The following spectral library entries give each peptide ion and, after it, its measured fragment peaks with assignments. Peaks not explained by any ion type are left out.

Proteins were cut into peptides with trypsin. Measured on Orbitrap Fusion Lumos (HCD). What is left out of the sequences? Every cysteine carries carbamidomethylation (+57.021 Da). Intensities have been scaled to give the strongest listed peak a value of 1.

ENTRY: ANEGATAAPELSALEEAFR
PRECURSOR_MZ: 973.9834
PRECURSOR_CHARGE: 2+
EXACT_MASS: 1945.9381
# MZ	I	assignment
120.081	0.183	immonium F
155.082	0.053	int AT-H2O
169.097	0.051	int AP
173.093	0.051	int AT
175.119	0.099	y1
186.087	0.074	b2
199.108	0.062	int PE-CO
201.124	0.078	int LS
227.103	0.065	int PE
244.093	0.084	int NE
258.109	0.049	int EGA
355.125	0.080	b4-NH3
393.226	0.050	y3
522.268	0.053	y4
922.462	0.098	y8
1035.551	0.079	y9
1261.644	1.000	y11
1332.681	0.334	y12
1403.724	0.197	y13
1504.764	0.163	y14
//
Chance of being right: 0.99

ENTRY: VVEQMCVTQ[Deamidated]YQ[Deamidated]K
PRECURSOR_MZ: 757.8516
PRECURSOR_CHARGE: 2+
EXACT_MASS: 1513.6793
# MZ	I	assignment
129.103	0.589	y1-H2O
136.076	0.937	immonium Y
147.113	0.257	y1
171.150	1.000	a2
199.144	0.514	b2
258.145	0.349	y2-H2O
439.219	0.323	y3
669.311	0.440	y5
768.379	0.231	y6
928.409	0.489	y7
1059.451	0.417	y8
1316.548	0.283	y10
//
Chance of being right: 0.95